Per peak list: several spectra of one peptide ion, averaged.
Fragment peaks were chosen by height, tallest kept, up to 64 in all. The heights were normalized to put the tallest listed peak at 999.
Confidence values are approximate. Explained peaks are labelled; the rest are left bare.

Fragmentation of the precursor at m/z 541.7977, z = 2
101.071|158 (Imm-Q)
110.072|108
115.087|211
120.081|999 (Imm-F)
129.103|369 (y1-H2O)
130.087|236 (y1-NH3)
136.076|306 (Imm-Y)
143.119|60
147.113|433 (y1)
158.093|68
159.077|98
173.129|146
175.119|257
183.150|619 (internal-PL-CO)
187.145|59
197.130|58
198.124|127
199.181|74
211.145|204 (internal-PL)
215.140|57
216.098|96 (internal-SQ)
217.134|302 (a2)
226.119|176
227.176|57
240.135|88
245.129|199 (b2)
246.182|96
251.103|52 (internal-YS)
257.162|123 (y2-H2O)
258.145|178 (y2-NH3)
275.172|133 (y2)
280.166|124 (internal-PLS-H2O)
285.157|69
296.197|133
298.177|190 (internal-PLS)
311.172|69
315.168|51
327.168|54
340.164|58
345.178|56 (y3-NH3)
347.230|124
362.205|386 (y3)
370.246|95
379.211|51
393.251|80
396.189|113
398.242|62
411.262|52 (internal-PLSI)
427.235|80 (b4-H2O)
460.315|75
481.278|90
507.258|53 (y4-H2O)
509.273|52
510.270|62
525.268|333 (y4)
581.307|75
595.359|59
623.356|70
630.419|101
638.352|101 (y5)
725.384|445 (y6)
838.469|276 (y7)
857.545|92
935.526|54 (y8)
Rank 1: FPLSIYSQK
Certainty: confident, 99%
Mods: none
Chemical formula: C52H79N11O14
Theoretical neutral mass: 1081.5808 Da
Matched intensity: 66%

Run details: The sample was prepared from Escherichia coli. The peptide ions were fragmented by HCD.